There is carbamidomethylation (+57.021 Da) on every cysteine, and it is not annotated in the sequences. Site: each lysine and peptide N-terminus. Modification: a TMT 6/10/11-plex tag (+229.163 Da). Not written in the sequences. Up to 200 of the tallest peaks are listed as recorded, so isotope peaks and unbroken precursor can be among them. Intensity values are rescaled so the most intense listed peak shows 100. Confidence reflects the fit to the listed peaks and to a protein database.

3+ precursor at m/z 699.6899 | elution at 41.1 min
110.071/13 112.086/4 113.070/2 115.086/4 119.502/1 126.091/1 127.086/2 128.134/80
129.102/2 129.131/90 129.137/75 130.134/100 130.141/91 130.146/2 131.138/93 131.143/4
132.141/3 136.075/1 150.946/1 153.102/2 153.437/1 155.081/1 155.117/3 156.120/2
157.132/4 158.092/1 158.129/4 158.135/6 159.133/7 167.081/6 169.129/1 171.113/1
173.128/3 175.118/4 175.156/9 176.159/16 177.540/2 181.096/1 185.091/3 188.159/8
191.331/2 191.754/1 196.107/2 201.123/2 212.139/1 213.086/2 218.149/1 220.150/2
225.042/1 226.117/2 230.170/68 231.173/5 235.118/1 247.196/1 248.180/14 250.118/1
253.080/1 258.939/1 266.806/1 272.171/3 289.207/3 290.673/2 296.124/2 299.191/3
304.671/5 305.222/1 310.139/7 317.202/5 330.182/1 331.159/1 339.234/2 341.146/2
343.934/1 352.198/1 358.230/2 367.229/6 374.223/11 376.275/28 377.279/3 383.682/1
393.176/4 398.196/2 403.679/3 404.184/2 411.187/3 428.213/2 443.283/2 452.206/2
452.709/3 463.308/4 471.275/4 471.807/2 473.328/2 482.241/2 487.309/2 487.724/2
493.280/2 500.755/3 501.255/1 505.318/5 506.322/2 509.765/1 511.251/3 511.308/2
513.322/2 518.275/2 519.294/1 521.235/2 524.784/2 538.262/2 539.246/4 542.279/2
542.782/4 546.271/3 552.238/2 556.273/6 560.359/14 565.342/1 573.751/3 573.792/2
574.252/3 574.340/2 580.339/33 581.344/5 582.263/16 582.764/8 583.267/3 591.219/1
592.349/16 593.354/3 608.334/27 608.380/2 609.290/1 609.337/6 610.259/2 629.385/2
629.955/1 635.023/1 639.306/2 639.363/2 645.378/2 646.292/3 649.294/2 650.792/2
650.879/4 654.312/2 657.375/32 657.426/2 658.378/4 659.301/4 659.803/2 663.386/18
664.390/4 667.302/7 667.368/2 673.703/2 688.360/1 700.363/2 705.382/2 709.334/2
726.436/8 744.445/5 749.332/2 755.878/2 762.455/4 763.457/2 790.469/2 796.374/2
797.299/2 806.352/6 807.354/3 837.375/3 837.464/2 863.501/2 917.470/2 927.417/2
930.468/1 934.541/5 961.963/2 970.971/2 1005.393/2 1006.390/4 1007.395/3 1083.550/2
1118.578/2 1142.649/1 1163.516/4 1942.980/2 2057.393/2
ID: HY(+79.97)RGPAGDATVASEK
Assignment confidence: very high
Precursor error: +1.0 ppm; Bond coverage: 10 of 14; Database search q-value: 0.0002; Source protein: Neutral amino acid transporter B(0) (SLC1A5, Q15758)
Peak annotations: imm. H = 110.07, imm. R-NH3 = 112.09, reporter = 128.13, reporter = 129.13, reporter = 129.14, reporter = 130.13, reporter = 130.14, reporter = 130.15, reporter = 131.14, reporter = 131.14, reporter isotope = 132.14, imm. Y = 136.08, internal GPA = 226.12, cleaved tag = 230.17, cleaved tag isotope = 231.17, a1 = 339.23, internal PAGD = 341.15, b1 = 367.23, y1 = 376.28, y1 isotope = 377.28, b3 2+ = 383.68, b4-NH3 2+ = 403.68, b4-NH3 2+ isotope = 404.18, b5-NH3 2+ = 452.21, y2-H2O = 487.31, b6-NH3 2+ = 487.72, y2 = 505.32, y2 isotope = 506.32, b8-NH3 2+ = 573.75, b8-NH3 2+ isotope = 574.25, y3-H2O = 574.34, b8 2+ = 582.26, b8 2+ isotope = 582.76, b8 2+ 2nd isotope = 583.27, y3 = 592.35, y3 isotope = 593.35, b2 = 610.26, y4-H2O = 645.38, b10-H2O 2+ = 659.30, b10-H2O 2+ isotope = 659.80, y4 = 663.39, y4 isotope = 664.39, y5-H2O = 744.45, b3-NH3 = 749.33, y5 = 762.46, y5 isotope = 763.46, b4-NH3 = 806.35, b4-NH3 isotope = 807.35, y6 = 863.50, y7 = 934.54, b8 = 1163.52

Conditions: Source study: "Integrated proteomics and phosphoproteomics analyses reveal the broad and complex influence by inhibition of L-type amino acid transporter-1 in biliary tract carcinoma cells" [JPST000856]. Species: Homo sapiens. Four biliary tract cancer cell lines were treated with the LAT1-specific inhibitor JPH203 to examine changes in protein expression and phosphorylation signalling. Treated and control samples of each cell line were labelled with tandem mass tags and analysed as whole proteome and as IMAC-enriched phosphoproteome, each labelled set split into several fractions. Enzyme: trypsin. Recorded on Q Exactive.